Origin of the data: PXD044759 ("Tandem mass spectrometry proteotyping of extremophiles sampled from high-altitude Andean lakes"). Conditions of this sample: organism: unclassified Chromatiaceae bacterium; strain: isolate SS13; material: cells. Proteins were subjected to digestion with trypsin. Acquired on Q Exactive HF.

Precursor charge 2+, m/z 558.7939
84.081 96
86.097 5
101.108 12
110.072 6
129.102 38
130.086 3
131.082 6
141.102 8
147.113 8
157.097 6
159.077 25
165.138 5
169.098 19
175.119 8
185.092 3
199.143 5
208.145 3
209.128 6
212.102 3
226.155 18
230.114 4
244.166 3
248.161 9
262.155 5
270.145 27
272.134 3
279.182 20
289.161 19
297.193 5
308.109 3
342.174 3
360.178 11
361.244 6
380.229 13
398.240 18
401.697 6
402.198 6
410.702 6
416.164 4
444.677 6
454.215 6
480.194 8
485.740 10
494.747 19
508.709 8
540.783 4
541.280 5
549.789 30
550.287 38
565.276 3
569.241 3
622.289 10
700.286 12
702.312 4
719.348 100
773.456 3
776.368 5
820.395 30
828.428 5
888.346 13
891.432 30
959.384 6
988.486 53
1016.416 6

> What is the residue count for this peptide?
The peptide has 10 residues.

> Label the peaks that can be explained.
175.119  y1
289.161  y2
565.276  y4
622.289  y5
719.348  y6
360.178  y6^2
820.395  y7
410.702  y7^2
891.432  y8
988.486  y9
494.747  y9^2
226.155  b2
297.193  b3
398.240  b4
828.428  b8
272.134  y2-NH3
401.697  y7-H2O^2
485.740  y9-H2O^2
208.145  b2-H2O
209.128  b2-NH3
279.182  b3-H2O
380.229  b4-H2O
101.108  a1
549.789  parent-H2O^2
141.102  int(PA-CO)
169.098  int(PA)
270.145  int(PAT)
84.081  immonium K-NH3
402.198  y7-H2O^2 isotope
550.287  parent-H2O^2 isotope

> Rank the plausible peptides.
KPATPGFENR
ID confidence: 99%

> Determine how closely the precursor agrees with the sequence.
The error is +0.8 ppm relative to the theoretical m/z of 558.7935.

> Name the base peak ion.
m/z 719.348 is labelled y6, which refers to the last 6 residues (PGFENR), charge 1+.